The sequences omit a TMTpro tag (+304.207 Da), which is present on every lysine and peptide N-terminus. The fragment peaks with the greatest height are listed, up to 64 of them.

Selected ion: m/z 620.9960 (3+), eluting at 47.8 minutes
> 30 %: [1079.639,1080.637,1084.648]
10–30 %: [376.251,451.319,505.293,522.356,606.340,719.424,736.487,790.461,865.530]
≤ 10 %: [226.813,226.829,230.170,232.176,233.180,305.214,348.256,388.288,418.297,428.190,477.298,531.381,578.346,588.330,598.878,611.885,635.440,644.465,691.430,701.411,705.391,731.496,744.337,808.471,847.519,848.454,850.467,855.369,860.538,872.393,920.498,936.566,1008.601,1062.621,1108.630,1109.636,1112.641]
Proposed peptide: IIISEEQGSNSHSR
Assignment confidence: probable, 90%
PTMs: only the fixed ones
Chemical formula: C71[13C]7H130N22[15N]2O28
Error: -0.0 ppm
Matched intensity: 7%
Backbone bonds with an ion: 7 of 13
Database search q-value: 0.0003
Ion assignments:
m/z 305.21: intact tag
m/z 418.30: b1
m/z 428.19: y8-NH3++
m/z 531.38: b2
m/z 644.47: b3
m/z 731.50: b4
m/z 744.34: y7
m/z 855.37: y8-NH3
m/z 860.54: b5
m/z 872.39: y8

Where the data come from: Proteolysis: trypsin. For these measurements the instrument was Orbitrap Fusion Lumos.